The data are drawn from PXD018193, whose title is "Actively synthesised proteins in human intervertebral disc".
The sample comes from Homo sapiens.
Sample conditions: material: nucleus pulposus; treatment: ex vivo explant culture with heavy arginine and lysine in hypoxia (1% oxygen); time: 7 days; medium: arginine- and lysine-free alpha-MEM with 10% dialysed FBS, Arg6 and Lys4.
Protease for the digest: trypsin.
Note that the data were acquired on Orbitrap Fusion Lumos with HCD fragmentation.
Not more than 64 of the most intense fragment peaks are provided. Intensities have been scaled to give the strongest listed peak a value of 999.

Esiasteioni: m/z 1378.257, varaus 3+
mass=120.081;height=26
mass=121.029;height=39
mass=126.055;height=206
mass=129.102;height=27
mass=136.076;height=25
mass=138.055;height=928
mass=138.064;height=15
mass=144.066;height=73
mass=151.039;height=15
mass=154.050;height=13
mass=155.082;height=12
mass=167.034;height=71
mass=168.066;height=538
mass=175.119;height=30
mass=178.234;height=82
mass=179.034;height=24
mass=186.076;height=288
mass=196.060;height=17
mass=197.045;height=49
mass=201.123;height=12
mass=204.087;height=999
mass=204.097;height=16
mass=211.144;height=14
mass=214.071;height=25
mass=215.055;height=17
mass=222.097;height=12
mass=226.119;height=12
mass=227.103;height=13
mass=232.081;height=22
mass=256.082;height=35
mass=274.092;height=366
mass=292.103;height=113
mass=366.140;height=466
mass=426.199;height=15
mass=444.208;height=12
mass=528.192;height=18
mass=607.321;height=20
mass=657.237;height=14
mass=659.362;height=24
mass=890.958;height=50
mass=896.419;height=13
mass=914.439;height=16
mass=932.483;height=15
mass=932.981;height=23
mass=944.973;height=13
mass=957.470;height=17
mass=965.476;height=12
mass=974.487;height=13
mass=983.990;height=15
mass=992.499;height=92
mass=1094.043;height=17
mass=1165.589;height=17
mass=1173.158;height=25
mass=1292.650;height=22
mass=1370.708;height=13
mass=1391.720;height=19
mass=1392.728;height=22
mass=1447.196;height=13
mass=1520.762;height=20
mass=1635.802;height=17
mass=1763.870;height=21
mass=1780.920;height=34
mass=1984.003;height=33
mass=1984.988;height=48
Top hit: DLQSLEDILHQVENK carrying about 2352 Da of N-glycan of unsettled composition
P(correct): 0.90
Neutral mass: 4131.749 Da
Identified fragments:
| m/z | ion |
|---|---|
| 129.102 | y1-H2O |
| 138.055 | HexNAc fragment oxonium |
| 144.066 | HexNAc fragment oxonium |
| 168.066 | HexNAc-2H2O oxonium |
| 186.076 | HexNAc-H2O oxonium |
| 201.123 | a2 |
| 204.087 | HexNAc oxonium |
| 274.092 | NeuAc-H2O oxonium |
| 292.103 | NeuAc oxonium |
| 366.140 | HexHexNAc oxonium |
| 426.199 | b4-H2O |
| 444.208 | b4 |
| 528.192 | Hex2HexNAc oxonium |
| 657.237 | HexHexNAcNeuAc oxonium |
| 890.958 | Y0++ |
| 992.499 | Y1++ |
| 1094.043 | Y2++ |
| 1292.650 | b11 |
| 1391.720 | b12 |
| 1392.728 | b12 isotope |
| 1520.762 | b13 |
| 1780.920 | Y0 |
| 1984.003 | Y1 |